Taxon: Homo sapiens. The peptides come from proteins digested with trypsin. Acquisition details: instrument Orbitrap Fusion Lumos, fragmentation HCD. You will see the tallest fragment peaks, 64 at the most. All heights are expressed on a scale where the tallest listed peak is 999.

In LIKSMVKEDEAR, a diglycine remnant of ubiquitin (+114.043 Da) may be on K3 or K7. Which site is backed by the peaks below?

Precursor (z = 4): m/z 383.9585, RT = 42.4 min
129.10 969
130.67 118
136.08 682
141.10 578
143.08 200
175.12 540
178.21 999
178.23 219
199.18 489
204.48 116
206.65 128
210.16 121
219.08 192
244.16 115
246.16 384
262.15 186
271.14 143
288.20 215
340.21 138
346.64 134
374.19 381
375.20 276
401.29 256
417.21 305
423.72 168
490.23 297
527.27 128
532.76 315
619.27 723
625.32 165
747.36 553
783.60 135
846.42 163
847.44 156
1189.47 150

Localized to K3: LIK(gg)SMVKEDEAR. Judged by y6++ at 374.19, y9++ at 532.76 and y6 at 747.36, the fit is to K3 and not to K7.

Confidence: high, 99%
Peaks accounted for: 619.27 [y5]; 747.36 [y6]; 175.12 [y1]; 199.18 [a2]; 246.16 [y2]; 374.19 [y6++]; 532.76 [y9++]; 490.23 [y4]; 375.20 [y3]; 423.72 [y7++]; 846.42 [y7]